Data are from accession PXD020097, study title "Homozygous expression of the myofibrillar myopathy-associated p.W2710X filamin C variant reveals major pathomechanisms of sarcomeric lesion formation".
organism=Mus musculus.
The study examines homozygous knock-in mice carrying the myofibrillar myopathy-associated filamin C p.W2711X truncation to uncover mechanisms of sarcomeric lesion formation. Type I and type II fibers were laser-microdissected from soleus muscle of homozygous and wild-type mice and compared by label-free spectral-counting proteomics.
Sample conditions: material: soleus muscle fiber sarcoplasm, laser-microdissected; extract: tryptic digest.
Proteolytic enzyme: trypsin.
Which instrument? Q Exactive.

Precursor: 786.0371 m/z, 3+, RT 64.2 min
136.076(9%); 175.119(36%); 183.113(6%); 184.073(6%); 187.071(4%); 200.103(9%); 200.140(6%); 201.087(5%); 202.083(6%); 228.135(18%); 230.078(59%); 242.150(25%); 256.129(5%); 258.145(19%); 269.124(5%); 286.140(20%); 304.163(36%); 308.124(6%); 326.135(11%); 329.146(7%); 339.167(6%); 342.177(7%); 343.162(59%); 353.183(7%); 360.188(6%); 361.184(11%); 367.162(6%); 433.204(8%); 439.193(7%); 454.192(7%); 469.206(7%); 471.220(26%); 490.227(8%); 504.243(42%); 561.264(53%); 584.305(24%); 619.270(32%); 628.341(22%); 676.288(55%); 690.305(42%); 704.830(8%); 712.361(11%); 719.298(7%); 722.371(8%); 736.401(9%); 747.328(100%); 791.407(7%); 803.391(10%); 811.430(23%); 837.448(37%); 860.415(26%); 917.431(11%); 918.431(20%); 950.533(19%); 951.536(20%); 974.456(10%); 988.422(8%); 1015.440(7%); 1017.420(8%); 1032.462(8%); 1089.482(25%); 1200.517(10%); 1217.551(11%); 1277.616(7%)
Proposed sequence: NDLQLQVQAEQDNLADAE(cam)ER - unlikely, 30% / NDLQLQVQAEQDNLADAEE(cam)R - unlikely, 20% / NDLQLQVQAEQDNLAD(cam)AEER - unlikely, 15%
The doubt is over which residue is modified.
Peak assignments, taking the likeliest candidate: {"y6": 747.33, "b2": 230.08, "b3": 343.16, "y5": 676.29, "y4": 561.26, "y1": 175.12, "y2": 304.16, "y7": 860.42, "b4": 471.22, "int LQ": 242.15, "y9": 1089.48, "b5": 584.31, "b7": 811.43, "int QV": 228.14, "b6": 712.36, "b3-NH3": 326.14, "y10": 1217.55, "y10-NH3": 1200.52, "y8": 974.46, "int QA": 200.10, "y3": 490.23, "b4-NH3": 454.19, "int QAE": 329.15, "int QV-CO": 200.14, "a2": 202.08, "int AE": 201.09, "int AD": 187.07}